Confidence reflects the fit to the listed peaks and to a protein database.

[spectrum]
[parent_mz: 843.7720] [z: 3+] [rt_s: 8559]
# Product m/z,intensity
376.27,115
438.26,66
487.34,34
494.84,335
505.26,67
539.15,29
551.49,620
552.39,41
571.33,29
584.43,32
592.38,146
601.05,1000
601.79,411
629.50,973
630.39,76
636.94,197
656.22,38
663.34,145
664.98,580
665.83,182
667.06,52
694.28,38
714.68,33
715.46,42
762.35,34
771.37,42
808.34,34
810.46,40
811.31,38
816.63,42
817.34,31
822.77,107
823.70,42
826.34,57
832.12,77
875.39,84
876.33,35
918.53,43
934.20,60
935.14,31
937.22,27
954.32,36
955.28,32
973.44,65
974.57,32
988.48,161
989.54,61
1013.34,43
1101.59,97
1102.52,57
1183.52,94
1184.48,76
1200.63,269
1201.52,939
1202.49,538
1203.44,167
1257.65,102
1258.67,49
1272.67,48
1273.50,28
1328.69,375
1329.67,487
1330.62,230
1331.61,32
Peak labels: 376.27 y1, 494.84 b7++, 505.26 y2, 551.49 b8++, 601.05 b9++, 601.79 y8++, 629.50 b10++, 636.94 y9++, 663.34 y4, 664.98 b11++, 762.35 b5, 771.37 y12++, 810.46 y5, 875.39 b6, 876.33 b6 M+1, 973.44 y6, 974.57 y6 M+1, 988.48 b7, 989.54 b7 M+1, 1101.59 b8, 1102.52 b8 M+1, 1183.52 y8-H2O, 1200.63 b9, 1201.52 y8, 1202.49 y8 M+1, 1257.65 b10, 1258.67 b10 M+1, 1272.67 y9, 1273.50 y9 M+1, 1328.69 b11, 1329.67 y10, 1330.62 y10 M+1
Best candidate: [TMT6plex]-DSNTDILLVGAPMYM[Oxidation]GTEK[TMT6plex] (confidence 99%)
Molecular formula: C104[13C]8H183N23[15N]2O36S2; Precursor error: +1.3 ppm; Bond coverage: 12 of 18; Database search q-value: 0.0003; From protein: Integrin alpha-1 (ITGA1, P56199); Precursor neutral mass: 2528.294 Da

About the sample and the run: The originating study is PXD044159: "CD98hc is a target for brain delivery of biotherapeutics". Source organism: Homo sapiens. Digestion was done with trypsin. Instrument = Orbitrap Fusion; fragmentation = CID. Fragments were measured at unit resolution, so match them within 0.5 m/z.